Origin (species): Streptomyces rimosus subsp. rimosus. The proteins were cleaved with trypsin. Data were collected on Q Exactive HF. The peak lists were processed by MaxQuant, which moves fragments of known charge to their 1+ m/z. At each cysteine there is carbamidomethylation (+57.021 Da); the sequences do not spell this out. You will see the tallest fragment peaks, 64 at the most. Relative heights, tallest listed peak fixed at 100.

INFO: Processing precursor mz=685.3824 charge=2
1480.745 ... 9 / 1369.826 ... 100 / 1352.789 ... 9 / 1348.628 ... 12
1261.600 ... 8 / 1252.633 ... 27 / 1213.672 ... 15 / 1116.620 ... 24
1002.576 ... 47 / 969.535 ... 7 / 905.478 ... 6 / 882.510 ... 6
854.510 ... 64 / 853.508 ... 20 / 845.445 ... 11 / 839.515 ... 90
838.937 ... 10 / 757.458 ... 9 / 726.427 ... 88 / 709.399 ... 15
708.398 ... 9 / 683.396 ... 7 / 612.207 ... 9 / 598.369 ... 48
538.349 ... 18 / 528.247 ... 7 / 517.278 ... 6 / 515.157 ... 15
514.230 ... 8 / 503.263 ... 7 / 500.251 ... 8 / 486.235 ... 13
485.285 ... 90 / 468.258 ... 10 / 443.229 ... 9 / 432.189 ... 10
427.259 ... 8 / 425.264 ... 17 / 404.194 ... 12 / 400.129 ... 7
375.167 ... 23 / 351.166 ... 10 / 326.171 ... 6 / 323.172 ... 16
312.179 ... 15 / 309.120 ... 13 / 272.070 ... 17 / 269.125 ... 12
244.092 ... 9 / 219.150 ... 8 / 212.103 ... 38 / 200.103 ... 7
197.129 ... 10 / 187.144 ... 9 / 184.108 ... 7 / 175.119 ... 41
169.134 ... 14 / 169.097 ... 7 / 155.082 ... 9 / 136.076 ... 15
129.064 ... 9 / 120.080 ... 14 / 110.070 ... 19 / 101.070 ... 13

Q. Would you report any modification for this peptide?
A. No.

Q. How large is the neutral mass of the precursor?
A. The value is 1368.750 Da, the product of (m/z − 1.00728) and 2.

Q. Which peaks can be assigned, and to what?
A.
* 101.070 = imm Q
* 136.076 = imm Y
* 155.082 = GP internal
* 169.134 = PV-CO internal
* 175.119 = y1
* 184.108 = PN-CO internal
* 197.129 = PV internal
* 212.103 = PN internal
* 269.125 = GPN internal
* 351.166 = b4-NH3
* 375.167 = PNY internal
* 432.189 = GPNY internal
* 468.258 = y4-NH3
* 485.285 = y4
* 514.230 = b5-NH3
* 598.369 = y5
* 709.399 = y6-NH3
* 726.427 = y6
* 839.515 = y7
* 1002.576 = y8
* 1116.620 = y9
* 1213.672 = y10

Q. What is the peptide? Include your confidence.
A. VGPNYLQLPVNR (99%)

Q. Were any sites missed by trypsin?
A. Missed cleavages: none.

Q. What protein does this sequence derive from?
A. catalase (katA1, A0ABY3YXX9), residues 362 to 373.